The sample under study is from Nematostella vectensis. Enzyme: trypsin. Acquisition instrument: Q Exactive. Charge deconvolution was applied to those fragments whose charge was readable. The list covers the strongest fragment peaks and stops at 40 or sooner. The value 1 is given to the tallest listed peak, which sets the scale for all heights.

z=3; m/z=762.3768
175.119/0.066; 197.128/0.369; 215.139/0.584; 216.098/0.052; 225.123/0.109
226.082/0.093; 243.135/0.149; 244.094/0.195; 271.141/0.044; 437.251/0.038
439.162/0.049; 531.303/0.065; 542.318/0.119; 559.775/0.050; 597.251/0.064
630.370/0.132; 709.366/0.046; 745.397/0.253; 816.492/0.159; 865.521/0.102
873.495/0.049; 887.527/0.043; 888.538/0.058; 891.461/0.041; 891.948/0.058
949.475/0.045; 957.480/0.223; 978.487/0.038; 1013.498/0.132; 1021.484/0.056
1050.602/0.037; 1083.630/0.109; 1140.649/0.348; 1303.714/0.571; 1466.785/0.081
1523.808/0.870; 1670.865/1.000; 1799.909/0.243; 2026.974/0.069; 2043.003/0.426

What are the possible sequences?
  EIENEFGYYGPLKDVWVAR [0.99]

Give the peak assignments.
y1 at 175.12 | a2 at 215.14 | internal EN-CO at 216.10 | b2-H2O at 225.12 | internal EN-H2O at 226.08 | b2 at 243.14 | internal EN at 244.09 | y7++ at 437.25 | y4 at 531.30 | y9++ at 542.32 | b5-H2O at 597.25 | y5 at 630.37 | y6 at 745.40 | y7 at 873.50 | y15-H2O++ at 891.46 | y15-NH3++ at 891.95 | y16++ at 957.48 | y17-NH3++ at 1013.50 | y9 at 1083.63 | y10 at 1140.65 | y11 at 1303.71 | y12 at 1466.79 | y13 at 1523.81 | y14 at 1670.87 | y15 at 1799.91 | y17 at 2043.00